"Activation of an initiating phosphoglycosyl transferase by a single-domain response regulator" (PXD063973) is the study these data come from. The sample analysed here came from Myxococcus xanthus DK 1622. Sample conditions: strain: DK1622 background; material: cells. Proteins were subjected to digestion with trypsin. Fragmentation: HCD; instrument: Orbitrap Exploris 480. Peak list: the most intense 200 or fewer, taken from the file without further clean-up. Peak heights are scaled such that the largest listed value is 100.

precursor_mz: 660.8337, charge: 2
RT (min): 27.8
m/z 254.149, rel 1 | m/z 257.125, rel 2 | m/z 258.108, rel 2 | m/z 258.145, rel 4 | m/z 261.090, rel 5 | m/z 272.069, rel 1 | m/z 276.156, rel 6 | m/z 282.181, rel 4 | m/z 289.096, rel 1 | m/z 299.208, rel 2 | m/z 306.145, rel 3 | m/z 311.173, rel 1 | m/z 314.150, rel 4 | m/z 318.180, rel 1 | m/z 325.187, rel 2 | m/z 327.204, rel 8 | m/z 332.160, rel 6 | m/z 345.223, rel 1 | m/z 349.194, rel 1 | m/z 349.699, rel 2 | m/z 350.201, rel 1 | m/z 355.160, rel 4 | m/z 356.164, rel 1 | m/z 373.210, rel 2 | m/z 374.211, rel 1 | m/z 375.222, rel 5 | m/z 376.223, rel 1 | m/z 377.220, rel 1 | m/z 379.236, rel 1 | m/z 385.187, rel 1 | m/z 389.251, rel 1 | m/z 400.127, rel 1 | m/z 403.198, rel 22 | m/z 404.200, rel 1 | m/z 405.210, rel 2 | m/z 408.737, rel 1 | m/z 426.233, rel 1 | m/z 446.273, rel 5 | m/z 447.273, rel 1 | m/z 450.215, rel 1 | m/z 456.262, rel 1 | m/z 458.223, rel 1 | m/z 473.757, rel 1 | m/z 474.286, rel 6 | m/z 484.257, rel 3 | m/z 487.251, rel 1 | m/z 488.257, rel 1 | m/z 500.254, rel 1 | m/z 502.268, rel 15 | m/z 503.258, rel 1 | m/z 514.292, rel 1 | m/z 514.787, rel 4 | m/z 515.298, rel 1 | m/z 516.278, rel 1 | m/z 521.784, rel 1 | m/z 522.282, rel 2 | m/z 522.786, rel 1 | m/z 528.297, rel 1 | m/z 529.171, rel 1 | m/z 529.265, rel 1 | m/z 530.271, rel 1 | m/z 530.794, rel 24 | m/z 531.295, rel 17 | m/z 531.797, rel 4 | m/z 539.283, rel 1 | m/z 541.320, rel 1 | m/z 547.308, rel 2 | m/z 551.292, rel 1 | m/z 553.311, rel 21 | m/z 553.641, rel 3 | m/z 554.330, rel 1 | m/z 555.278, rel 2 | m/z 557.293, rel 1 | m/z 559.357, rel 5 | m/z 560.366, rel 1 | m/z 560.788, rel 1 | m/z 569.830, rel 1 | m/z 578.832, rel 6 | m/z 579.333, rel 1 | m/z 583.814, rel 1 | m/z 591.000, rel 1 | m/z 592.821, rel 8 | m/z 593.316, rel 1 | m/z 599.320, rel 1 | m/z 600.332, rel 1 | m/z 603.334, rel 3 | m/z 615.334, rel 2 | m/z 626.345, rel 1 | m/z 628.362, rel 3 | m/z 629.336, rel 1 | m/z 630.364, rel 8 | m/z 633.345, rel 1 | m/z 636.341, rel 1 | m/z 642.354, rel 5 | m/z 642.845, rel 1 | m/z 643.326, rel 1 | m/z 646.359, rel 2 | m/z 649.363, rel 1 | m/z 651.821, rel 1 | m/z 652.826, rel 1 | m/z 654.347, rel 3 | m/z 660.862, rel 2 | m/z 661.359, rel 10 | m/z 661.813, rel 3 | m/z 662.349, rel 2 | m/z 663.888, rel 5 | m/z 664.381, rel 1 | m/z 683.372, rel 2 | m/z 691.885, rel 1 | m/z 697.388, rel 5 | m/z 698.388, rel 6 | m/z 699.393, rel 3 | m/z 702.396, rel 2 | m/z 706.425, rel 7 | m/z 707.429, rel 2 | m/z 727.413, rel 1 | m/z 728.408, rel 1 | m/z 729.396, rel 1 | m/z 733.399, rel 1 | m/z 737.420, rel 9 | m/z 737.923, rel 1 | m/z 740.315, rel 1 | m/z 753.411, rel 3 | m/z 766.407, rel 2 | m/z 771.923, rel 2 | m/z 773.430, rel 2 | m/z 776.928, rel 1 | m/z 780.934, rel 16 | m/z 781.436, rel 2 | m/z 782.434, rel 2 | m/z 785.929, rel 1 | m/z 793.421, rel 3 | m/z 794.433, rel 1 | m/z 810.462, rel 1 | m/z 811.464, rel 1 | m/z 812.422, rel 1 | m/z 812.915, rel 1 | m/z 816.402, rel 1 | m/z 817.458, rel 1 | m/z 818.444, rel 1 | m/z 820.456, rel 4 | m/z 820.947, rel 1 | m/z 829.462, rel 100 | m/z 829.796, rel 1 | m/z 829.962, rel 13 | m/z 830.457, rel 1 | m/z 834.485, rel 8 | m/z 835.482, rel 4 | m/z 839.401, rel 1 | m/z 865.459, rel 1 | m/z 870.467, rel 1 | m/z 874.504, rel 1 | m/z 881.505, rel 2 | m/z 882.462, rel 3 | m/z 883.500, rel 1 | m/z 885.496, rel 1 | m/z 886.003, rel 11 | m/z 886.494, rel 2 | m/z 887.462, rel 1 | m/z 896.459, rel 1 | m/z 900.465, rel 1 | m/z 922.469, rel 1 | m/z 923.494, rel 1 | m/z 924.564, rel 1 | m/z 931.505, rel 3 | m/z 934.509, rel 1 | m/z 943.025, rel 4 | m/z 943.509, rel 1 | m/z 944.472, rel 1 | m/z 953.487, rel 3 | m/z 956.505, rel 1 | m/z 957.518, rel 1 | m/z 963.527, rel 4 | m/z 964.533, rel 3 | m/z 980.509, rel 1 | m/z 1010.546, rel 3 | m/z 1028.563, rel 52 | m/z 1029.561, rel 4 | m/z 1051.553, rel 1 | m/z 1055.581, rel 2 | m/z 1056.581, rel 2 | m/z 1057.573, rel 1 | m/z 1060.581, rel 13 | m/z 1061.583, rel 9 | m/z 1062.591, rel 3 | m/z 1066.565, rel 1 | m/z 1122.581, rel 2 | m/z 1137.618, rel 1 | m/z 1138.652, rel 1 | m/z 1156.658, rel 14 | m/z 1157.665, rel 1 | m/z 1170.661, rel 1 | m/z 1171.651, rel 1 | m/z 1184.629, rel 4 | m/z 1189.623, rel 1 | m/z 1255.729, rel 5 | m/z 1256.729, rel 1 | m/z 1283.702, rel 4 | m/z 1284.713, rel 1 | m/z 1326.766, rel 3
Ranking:
- MEPEQFITAVR (prob. 90%)
Molecular formula: C58H93N15O18S
Theoretical neutral mass: 1319.6544 Da
Error: -1.2 ppm
Matched intensity: 17%
Protein match: DNA-binding response regulator (MXAN_5592, Q1D0U2)
Neutral mass: 1319.653 Da
Residues the ladder does not order: A9-R11
Interpreted peaks: 261.090 b2; 345.223 y3; 408.737 y7-H2O^2+; 446.273 y4; 447.273 y4 iso1; 473.757 y8-NH3^2+; 521.784 y9-H2O^2+; 522.282 y9-NH3^2+; 522.786 y9-NH3^2+ iso1; 530.794 y9^2+; 531.295 y9^2+ iso1; 531.797 y9^2+ iso2; 559.357 y5; 706.425 y6; 707.429 y6 iso1; 817.458 y7-NH3; 834.485 y7; 835.482 y7 iso1; 963.527 y8; 964.533 y8 iso1; 1060.581 y9; 1061.583 y9 iso1; 1062.591 y9 iso2; 1189.623 y10